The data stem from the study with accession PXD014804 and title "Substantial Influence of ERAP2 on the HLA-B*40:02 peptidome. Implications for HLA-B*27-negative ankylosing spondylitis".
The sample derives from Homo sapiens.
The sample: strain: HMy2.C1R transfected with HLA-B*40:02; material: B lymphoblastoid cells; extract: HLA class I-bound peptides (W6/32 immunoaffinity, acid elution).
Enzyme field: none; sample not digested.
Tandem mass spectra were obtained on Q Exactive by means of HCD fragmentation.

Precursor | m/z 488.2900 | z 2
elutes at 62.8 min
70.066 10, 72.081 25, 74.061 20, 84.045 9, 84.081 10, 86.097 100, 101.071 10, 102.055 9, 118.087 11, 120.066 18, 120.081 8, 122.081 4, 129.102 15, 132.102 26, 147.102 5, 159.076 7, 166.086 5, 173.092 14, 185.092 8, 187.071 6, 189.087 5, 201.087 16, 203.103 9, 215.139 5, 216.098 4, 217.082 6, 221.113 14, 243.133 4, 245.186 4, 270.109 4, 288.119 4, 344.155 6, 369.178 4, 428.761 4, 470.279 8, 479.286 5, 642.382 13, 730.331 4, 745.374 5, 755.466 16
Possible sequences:
1. KELTGLLTT (very likely)
Modifications: none
Error: +0.7 ppm
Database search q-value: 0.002
Taxon: Homo sapiens
Neutral mass: 974.565 Da
Order not fixed by the main ion series: K1-L6
Labelled peaks: 120.066: y1; 221.113: y2; 642.382: b6; 755.466: b7; 428.761: b8^2; 102.055: y1-H2O; 203.103: y2-H2O; 479.286: p-H2O^2; 159.076: internal-TG; 215.139: internal-LT; 243.133: internal-EL; 74.061: immonium T; 84.045: immonium E-H2O; 84.081: immonium K-NH3; 86.097: immonium L/I